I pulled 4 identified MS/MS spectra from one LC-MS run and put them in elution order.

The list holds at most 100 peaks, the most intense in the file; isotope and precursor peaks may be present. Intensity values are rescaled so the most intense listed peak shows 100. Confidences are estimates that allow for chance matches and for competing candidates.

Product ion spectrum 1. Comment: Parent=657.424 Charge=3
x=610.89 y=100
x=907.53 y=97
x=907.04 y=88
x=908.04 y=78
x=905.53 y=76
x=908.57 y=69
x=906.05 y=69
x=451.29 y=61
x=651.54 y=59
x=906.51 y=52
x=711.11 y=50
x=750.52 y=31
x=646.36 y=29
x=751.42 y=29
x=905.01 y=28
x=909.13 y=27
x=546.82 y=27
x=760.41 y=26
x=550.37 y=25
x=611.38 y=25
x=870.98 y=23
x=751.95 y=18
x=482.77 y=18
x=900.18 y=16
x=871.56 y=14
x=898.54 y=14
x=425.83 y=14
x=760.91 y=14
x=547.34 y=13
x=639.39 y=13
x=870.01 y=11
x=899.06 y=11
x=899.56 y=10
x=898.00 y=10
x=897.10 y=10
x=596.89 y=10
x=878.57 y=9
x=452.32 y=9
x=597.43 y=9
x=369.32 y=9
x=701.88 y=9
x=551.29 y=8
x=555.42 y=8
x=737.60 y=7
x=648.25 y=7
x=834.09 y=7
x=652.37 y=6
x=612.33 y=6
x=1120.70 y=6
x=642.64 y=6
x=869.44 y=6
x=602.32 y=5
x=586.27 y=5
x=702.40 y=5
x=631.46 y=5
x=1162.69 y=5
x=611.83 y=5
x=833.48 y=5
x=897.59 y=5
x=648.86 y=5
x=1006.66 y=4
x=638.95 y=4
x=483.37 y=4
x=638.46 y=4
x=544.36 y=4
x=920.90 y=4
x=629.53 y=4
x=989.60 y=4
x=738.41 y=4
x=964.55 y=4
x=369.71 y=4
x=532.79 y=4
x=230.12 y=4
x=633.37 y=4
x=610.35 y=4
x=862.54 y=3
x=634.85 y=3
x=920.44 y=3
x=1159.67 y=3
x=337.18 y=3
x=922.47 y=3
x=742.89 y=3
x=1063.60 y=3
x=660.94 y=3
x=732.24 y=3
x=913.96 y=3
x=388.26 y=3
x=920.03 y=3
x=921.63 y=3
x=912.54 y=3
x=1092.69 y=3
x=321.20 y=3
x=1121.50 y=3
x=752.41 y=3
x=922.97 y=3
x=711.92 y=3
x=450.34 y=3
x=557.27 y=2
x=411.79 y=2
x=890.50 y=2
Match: [TMTpro]-K[TMTpro]INQQVTVK[TMTpro]
Match probability: 0.99
Intensity explained: 27% | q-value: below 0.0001
Explained peaks:
369.32: b1^2+
425.83: b2^2+
451.29: y1
452.32: y1 M+1
482.77: b3^2+
546.82: b4^2+
550.37: y2
551.29: y2 M+1
610.89: b5^2+
711.11: b7^2+
737.60: b1
738.41: b1 M+1
750.52: y4
760.41: b8^2+
878.57: y5
964.55: b3
1006.66: y6
1092.69: b4
1120.70: y7
1121.50: y7 M+1

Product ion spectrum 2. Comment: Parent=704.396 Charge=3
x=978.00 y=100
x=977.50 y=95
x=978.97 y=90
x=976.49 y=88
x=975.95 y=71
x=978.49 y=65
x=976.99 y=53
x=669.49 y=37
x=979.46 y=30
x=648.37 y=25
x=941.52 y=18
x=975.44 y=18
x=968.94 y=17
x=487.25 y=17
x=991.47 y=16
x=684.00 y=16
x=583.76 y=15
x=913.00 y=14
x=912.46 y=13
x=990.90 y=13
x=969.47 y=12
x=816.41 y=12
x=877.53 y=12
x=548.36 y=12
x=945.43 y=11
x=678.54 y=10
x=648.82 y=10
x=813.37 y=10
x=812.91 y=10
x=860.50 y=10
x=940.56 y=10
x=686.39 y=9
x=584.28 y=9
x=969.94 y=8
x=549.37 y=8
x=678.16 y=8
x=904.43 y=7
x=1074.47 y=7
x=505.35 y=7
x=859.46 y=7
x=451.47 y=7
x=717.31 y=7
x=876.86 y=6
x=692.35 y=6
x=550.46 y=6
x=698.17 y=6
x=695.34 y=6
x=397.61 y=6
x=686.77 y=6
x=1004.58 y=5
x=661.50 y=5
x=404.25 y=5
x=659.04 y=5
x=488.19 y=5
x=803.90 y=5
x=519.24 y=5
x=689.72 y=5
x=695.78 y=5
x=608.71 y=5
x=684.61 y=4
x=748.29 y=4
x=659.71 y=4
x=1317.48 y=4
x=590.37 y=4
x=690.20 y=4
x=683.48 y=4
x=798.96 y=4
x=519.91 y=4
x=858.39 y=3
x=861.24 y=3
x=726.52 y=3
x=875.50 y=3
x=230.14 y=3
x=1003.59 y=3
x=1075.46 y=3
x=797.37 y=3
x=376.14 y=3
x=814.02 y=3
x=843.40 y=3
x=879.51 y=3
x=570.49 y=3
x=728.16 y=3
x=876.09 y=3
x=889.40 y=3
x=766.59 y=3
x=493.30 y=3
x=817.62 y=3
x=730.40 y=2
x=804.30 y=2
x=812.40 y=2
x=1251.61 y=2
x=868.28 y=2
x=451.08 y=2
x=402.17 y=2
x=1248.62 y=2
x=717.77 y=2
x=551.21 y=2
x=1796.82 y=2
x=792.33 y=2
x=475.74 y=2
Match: [TMTpro]-GK[TMTpro]GWEEVTEQAIR
Match probability: 0.90
Intensity explained: 13% | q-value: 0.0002
Explained peaks:
487.25: y4
488.19: y4 M+1
583.76: b5^2+
648.37: b6^2+
717.31: y6
748.29: b8^2+
766.59: a2
813.37: b9^2+
816.41: y7
875.50: y12^2+
876.86: b10^2+
912.46: b11^2+
945.43: y8
968.94: b12^2+
1074.47: y9
1075.46: y9 M+1
1317.48: y11

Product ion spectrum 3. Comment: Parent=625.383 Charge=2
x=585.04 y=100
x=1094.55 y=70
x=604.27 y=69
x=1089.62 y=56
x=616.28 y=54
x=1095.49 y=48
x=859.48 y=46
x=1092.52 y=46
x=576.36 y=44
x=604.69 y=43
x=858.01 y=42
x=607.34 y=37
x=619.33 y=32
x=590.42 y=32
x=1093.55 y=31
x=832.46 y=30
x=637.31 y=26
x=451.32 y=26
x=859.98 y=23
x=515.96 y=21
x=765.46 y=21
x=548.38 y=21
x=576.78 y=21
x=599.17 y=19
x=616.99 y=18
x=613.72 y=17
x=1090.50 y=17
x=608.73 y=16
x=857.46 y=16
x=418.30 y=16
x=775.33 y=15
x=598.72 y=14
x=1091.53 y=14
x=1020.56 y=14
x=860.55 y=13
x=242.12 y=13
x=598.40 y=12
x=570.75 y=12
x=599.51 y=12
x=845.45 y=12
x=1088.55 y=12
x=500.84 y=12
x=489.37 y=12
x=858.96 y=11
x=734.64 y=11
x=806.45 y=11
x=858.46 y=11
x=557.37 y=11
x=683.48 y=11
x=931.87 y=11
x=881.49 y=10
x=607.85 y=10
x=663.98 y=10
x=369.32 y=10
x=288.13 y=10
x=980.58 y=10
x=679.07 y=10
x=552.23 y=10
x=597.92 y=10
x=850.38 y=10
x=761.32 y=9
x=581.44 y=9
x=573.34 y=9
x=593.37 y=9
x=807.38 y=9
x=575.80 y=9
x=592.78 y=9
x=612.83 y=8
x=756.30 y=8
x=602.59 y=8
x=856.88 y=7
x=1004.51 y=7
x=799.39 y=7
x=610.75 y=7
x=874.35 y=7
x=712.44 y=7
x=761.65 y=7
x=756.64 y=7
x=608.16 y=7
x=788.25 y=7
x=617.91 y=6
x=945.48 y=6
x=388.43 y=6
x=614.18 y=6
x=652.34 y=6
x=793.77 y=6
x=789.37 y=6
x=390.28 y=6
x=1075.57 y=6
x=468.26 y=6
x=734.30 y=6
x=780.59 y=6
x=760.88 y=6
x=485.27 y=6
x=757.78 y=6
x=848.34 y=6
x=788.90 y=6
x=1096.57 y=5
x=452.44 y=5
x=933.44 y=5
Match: [TMTpro]-LAYLPAAAR
Match probability: 0.90
Intensity explained: 12% | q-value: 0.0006
Explained peaks:
390.28: a1
418.30: b1
468.26: y5-NH3
485.27: y5
489.37: b2
598.40: y6
616.28: precursor-H2O^2+
652.34: b3
761.32: y7
765.46: b4
832.46: y8
933.44: b6
1004.51: b7
1075.57: b8

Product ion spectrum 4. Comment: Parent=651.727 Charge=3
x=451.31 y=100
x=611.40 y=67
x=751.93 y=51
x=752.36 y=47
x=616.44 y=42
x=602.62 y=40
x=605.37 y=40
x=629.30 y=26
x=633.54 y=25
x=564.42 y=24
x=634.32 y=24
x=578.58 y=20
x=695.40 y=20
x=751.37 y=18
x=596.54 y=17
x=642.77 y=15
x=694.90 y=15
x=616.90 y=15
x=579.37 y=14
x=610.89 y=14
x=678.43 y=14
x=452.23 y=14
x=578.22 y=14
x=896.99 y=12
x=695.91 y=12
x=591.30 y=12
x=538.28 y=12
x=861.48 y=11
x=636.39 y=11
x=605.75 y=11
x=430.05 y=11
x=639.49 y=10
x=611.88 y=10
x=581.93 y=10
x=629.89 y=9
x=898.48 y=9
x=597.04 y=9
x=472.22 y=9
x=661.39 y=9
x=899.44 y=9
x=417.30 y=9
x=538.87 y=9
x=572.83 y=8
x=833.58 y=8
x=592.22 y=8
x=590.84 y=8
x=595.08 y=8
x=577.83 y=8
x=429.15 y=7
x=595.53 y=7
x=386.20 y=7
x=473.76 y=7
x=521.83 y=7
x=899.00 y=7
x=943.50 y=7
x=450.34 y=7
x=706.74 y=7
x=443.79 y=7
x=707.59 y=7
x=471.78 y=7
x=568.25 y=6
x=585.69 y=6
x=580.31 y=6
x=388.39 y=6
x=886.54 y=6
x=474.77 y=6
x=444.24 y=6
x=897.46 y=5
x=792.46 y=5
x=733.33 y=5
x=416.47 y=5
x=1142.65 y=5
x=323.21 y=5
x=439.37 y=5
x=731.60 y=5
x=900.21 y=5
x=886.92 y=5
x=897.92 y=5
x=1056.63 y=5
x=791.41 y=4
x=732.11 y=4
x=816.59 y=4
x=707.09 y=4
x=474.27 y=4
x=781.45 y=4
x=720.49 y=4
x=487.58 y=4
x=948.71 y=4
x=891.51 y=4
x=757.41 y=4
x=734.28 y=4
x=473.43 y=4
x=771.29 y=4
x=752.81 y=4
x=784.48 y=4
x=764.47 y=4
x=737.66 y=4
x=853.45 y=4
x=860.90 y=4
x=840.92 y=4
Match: [TMTpro]-VGMQILESLNLK[TMTpro]
Match probability: 0.90
Intensity explained: 24% | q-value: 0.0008
Explained peaks:
451.31: y1
452.23: y1 M+1
538.28: b7^2+
564.42: y2
572.83: b8-H2O^2+
581.93: b8^2+
661.39: y3-NH3
678.43: y3
695.40: b10^2+
720.49: b4
751.93: b11^2+
791.41: y4
833.58: b5
861.48: y5-NH3

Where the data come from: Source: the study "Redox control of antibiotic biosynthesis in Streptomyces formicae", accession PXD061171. Sample species: Streptomyces formicae. The protease used was trypsin. Note that the data were acquired on Orbitrap Eclipse with CID fragmentation. MS2 resolution: low (0.5 m/z tolerance).